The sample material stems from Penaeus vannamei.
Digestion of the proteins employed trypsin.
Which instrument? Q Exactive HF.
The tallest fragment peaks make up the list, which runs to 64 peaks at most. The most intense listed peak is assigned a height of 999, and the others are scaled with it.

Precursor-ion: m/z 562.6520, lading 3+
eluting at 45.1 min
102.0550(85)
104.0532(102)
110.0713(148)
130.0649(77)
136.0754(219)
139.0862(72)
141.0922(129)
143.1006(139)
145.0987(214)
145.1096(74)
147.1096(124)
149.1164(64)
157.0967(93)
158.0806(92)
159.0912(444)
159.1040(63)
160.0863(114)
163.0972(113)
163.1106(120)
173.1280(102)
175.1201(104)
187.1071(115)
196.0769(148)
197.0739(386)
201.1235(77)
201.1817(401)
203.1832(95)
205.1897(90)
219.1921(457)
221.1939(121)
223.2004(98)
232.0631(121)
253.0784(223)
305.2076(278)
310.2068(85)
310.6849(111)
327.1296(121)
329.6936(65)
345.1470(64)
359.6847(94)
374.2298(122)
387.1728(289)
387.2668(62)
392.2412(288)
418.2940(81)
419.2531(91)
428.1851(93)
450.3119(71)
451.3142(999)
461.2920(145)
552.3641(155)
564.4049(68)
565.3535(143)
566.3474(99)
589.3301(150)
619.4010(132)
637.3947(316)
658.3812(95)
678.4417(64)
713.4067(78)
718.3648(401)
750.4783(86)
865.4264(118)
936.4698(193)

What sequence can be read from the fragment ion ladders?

The precursor's neutral mass is 1684.934 Da, given m/z 562.6520 and charge 3+.

Starting from water plus a proton (19.018), the y series reads from the C-terminus:
y1 451.3142: +432.2964 = K(+304.21)
y2 637.3947: +186.0805 = W
y3 750.4783: +113.0836 = L/I
Mass difference, last y ion to MH+: 935.46 = a gap, left open

From the N-terminus, the b series, with one proton (1.007) as its origin:
b1 392.2412: +391.2339 = S with the terminal +304.21
b? 718.3648: +326.1236 = tentatively Y + Y
b? 865.4264: +147.0616 = F
b? 936.4698: +71.0434 = A
End of the b ladder to MH+ - H2O: 731.46 = a gap, left open

Putting the steps together: (+304.21)-S<gap 326.1236>FALWK(+304.21). This is not a full sequence. L is written for L/I.

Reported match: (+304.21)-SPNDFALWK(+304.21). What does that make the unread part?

326.1236 = PND (calculated 326.123)
The peptide's calculated mass is 1684.940 Da.

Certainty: confident, 99%
Ions assigned:
- immonium W, 159.0912
- y2-NH3 2+, 310.6849
- int. PND, 327.1296
- b1, 392.2412
- y1, 451.3142
- y2, 637.3947
- b4, 718.3648
- y3, 750.4783
- b5, 865.4264
- b6, 936.4698